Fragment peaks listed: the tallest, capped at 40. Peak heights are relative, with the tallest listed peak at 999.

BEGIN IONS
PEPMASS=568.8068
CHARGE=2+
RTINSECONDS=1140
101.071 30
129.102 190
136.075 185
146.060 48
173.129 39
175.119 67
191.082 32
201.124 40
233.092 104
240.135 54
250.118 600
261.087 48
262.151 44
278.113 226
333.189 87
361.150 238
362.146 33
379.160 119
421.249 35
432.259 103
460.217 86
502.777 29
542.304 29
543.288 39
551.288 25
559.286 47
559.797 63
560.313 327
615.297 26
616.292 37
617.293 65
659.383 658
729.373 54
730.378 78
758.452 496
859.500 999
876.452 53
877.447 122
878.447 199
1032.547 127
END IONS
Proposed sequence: NYTVVQVASR
Estimated confidence: 0.99
Modified residues: none
Elemental formula: C49H81N15O16
Calculated mass: 1135.5986 Da
Error: +0.4 ppm
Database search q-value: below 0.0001
Protein: 17 kDa surface antigen (Amuc_1310, B2URP9)
Neutral mass: 1135.599 Da
Residues whose order the peaks leave open: N1-Y2
Marked peaks:
* 859.500 = y8
* 659.383 = y6
* 250.118 = a2
* 758.452 = y7
* 560.313 = y5
* 361.150 = b3-H2O
* 278.113 = b2
* 136.075 = Y immonium
* 379.160 = b3
* 432.259 = y4
* 333.189 = y3
* 460.217 = b4-H2O
* 175.119 = y1
* 559.797 = parent-H2O++
* 261.087 = b2-NH3
* 559.286 = b5-H2O
* 262.151 = y2
* 201.124 = int TV
* 543.288 = y5-NH3
* 173.129 = int TV-CO
* 421.249 = y8-H2O++
* 101.071 = Q immonium
* 542.304 = y5-H2O
* 502.777 = y9-H2O++

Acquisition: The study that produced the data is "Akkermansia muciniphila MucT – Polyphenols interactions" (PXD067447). Source organism: Akkermansia muciniphila ATCC BAA-835. Recorded for this sample: strain: MucT (ATCC BAA-835); material: cells; medium: basal medium; treatment: vehicle control; time: 21 h. Proteins were digested with trypsin. MS instrument: Orbitrap Exploris 480 | fragmentation: HCD.